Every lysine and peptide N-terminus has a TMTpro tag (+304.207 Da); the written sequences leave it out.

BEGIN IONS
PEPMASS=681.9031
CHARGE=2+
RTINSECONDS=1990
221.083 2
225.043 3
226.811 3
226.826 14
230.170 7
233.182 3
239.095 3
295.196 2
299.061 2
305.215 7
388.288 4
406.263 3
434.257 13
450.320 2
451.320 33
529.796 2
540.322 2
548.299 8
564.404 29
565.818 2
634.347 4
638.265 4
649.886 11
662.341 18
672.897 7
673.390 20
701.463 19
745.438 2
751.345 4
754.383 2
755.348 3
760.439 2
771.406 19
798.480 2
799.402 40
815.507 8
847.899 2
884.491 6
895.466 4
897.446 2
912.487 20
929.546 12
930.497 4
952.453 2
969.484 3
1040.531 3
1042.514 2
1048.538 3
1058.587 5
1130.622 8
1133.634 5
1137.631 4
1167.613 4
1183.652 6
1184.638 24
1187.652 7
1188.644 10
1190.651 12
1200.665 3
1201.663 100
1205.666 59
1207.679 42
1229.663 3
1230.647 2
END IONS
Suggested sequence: ENGHVAK (confidence 70%)
Assigned peaks:
* 305.215 = cleaved tag
* 406.263 = a1
* 434.257 = b1
* 451.320 = y1
* 548.299 = b2
* 672.897 = precursor-H2O²⁺
* 673.390 = precursor-NH3²⁺
* 798.480 = y5-NH3
* 815.507 = y5
* 884.491 = a6
* 895.466 = b6-NH3
* 912.487 = b6
* 929.546 = y6

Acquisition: Protease for the digest: trypsin. Data were collected on Orbitrap Fusion Lumos.